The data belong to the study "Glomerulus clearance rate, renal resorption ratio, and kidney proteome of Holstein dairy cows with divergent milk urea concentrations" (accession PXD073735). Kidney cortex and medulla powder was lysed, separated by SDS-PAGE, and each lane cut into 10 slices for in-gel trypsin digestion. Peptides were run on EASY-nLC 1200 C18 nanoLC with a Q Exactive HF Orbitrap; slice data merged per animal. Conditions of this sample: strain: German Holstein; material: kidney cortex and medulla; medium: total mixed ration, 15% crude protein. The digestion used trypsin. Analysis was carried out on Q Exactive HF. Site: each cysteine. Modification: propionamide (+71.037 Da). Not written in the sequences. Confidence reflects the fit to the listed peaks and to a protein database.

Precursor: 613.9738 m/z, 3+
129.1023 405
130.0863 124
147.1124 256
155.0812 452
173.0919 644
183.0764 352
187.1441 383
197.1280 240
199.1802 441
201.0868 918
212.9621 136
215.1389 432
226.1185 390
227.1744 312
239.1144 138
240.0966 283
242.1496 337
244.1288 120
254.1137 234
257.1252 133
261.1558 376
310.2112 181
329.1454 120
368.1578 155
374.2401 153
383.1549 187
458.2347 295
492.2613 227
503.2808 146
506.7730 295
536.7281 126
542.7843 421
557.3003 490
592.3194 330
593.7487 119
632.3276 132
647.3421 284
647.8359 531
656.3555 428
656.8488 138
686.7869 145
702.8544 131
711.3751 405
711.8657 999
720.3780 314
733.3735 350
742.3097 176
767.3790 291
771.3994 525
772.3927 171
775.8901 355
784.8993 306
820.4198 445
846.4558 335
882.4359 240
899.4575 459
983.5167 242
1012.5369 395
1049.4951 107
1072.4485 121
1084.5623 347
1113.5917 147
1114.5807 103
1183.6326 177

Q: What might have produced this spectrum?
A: EAAEQQVTHLTEELNK
Est. probability: 0.99
Competing matches: none in contention

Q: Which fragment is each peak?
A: 147.11 (y1); 261.16 (y2); 374.24 (y3); 503.28 (y4); 632.33 (y5); 733.37 (y6); 846.46 (y7); 983.52 (y8); 492.26 (y8++); 1084.56 (y9); 542.78 (y9++); 1183.63 (y10); 592.32 (y10++); 720.38 (y12++); 784.90 (y13++); 820.42 (y14++); 201.09 (b2); 129.10 (y1-H2O); 130.09 (y1-NH3); 647.34 (y11-H2O++); 647.84 (y11-NH3++); 711.38 (y12-H2O++); 711.87 (y12-NH3++); 775.89 (y13-H2O++); 183.08 (b2-H2O); 254.11 (b3-H2O); 383.15 (b4-H2O); 173.09 (a2); 244.13 (a3); 187.14 (int(LT-CO)); 197.13 (int(LT-H2O)); 215.14 (int(LT)); 239.11 (int(TH)); 257.13 (int(QQ)); 329.15 (int(AEQ))